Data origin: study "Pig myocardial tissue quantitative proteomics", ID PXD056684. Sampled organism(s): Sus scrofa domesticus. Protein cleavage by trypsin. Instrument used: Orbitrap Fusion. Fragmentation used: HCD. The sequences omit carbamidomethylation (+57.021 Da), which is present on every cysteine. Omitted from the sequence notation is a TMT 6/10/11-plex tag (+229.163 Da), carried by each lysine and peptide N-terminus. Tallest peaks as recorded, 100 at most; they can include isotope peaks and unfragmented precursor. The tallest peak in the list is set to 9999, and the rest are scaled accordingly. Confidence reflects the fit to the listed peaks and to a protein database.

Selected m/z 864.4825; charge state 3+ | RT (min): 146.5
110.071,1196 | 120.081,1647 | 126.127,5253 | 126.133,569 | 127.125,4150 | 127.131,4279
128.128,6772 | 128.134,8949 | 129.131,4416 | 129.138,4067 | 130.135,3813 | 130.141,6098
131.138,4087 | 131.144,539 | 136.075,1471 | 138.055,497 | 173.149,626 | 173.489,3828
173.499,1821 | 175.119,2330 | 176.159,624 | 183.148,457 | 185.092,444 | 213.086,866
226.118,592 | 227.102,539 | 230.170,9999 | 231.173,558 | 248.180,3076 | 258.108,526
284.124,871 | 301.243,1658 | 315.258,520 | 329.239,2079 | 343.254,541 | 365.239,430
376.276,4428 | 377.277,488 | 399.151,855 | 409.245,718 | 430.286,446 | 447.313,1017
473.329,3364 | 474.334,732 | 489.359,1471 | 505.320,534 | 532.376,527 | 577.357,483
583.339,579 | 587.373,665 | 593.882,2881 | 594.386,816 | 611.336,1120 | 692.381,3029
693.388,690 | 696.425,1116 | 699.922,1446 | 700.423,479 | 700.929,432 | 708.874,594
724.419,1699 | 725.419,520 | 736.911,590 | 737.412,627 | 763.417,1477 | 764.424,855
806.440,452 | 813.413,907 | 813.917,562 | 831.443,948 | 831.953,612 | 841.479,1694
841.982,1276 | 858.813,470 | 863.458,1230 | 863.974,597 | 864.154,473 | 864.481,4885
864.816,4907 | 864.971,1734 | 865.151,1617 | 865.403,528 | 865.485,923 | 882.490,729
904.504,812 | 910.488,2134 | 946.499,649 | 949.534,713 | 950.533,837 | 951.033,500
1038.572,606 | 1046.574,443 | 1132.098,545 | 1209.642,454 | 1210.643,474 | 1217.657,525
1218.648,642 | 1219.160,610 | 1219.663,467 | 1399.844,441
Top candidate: VTFDAFPGEPDKELNPK
ID confidence: 99%
Molecular formula: C111[13C]12H190N23[15N]3O34; Precursor error: +0.2 ppm; Matched intensity: 71%; Backbone bonds with an ion: 12 of 16; Order not shown by the fragments: P7-E9, P10-D11, K12-E13
Peak annotations:
- 230.170: cleaved tag
- 128.134: tag reporter
- 128.128: tag reporter
- 130.141: tag reporter
- 126.127: tag reporter
- 864.816: precursor^3+i
- 864.481: precursor^3
- 376.276: y1
- 129.131: tag reporter
- 127.131: tag reporter
- 127.125: tag reporter
- 131.138: tag reporter
- 129.138: tag reporter
- 130.135: tag reporter
- 473.329: y2
- 692.381: b4
- 593.882: y6^2
- 910.488: b6
- 329.239: b1
- 841.479: y11^2
- 301.243: a1
- 120.081: immonium F
- 865.151: precursor^3+2i
- 763.417: b5
- 699.922: y8^2
- 841.982: y11^2+i
- 865.485: precursor^3+3i
- 284.124: PGE internal
- 399.151: GEPD internal
- 764.424: b5+i
- 950.533: y13^2
- 594.386: y6^2+i
- 474.334: y2+i
- 882.490: a6
- 693.388: b4+i
- 587.373: y3
- 946.499: b13^2
- 126.133: tag reporter
- 231.173: cleaved tag+i
- 1132.098: y16^2
- 131.144: tag reporter
- 951.033: y13^2+i
- 377.277: y1+i
- 577.357: b3
- 700.423: y8^2+i
- 858.813: precursor-NH3^3
- 430.286: b2
- 700.929: y8^2+2i